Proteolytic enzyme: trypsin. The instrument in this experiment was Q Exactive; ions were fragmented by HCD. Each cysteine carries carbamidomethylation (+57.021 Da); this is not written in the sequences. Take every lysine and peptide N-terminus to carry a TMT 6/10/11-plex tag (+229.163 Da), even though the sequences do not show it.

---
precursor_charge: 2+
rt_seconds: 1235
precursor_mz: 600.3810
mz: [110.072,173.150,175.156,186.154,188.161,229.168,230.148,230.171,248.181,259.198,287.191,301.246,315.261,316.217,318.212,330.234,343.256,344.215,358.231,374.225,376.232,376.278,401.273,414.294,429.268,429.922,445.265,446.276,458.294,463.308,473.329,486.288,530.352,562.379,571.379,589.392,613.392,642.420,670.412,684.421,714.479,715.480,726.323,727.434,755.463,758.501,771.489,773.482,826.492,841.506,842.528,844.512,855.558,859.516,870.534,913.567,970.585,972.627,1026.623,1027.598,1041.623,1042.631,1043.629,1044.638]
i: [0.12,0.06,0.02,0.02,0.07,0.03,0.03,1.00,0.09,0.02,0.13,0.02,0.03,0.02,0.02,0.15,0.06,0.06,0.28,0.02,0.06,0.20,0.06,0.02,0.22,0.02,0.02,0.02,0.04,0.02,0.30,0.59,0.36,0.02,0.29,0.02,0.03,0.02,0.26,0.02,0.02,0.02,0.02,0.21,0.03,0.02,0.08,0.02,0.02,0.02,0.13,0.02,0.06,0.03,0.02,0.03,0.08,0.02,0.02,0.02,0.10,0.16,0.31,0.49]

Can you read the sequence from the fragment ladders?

The precursor sits at m/z 600.3810 with charge 2+, so the neutral mass is 1198.747 Da.

y fragments, read from the C-terminus, starting with one water and one proton (19.018):
y1 376.278: +357.260 = K(+229.16)
y2 473.329: +97.051 = P
y3 530.352: +57.023 = G
y5 714.479: +184.127 = a gap that fits A + L/I (order open)
y6 771.489: +57.010 = G
y7 842.528: +71.039 = A
y8 913.567: +71.039 = A
The whole peptide (MH+) lies 286.19 above the last y ion, matching G with the terminal +229.16

b-ion series, N-terminus onward, starting at 1.007 (a proton):
b1 287.191: +286.184 = G with the terminal +229.16
b2 358.231: +71.040 = A
b3 429.268: +71.037 = A
b4 486.288: +57.020 = G
b6 670.412: +184.124 = a gap that fits A + L/I (order open)
b7 727.434: +57.022 = G
Between the last b ion and the whole peptide (MH+ - H2O): 454.31 = a gap that fits K(+229.16) + P (order open)

These singly charged ions give only part of the sequence: GAAG<184.124>GPK.

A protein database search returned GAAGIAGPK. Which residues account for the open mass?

184.124: IA, 184.121 by calculation
The peptide's calculated mass is 1198.744 Da.

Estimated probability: 0.99
Fragment matches: 376.278 y1 | 473.329 y2 | 530.352 y3 | 714.479 y5 | 771.489 y6 | 842.528 y7 | 913.567 y8 | 287.191 b1 | 358.231 b2 | 429.268 b3 | 486.288 b4 | 670.412 b6 | 727.434 b7 | 259.198 a1 | 330.234 a2 | 401.273 a3 | 458.294 a4 | 642.420 a6 | 230.171 cleaved tag